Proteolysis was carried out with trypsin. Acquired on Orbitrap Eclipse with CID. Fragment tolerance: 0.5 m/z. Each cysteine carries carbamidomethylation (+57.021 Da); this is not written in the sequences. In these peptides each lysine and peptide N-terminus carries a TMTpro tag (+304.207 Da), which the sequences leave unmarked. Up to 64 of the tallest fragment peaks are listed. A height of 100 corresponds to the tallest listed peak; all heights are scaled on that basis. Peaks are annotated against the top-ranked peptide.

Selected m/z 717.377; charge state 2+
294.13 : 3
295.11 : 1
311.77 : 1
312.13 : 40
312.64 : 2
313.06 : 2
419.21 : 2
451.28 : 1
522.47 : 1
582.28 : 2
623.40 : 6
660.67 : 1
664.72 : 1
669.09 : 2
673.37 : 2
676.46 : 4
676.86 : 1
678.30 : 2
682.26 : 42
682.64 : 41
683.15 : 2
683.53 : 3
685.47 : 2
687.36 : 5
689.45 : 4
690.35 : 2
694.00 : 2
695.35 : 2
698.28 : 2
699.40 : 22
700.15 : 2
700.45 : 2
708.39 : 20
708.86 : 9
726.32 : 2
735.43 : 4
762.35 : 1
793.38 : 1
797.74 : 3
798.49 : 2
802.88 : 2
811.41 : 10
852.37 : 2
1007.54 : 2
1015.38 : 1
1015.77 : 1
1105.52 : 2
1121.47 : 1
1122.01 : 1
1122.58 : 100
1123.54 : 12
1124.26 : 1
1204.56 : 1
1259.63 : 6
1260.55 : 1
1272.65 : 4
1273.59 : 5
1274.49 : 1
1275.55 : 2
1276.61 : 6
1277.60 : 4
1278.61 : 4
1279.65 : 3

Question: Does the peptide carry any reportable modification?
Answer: None to report.

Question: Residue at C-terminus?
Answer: Arginine [R].

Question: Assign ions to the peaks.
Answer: 312.13: y2 +HR; 623.40: y5 +PVD; 811.41: b4; 1007.54: b6 +PV; 1122.58: b7 +D; 1259.63: b8 +H; 294.13: y2-H2O; 708.39: prec-H2O 2+; 1123.54: b7 M+1; 1260.55: b8 M+1

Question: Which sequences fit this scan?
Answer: NYTQPVDHR - 0.99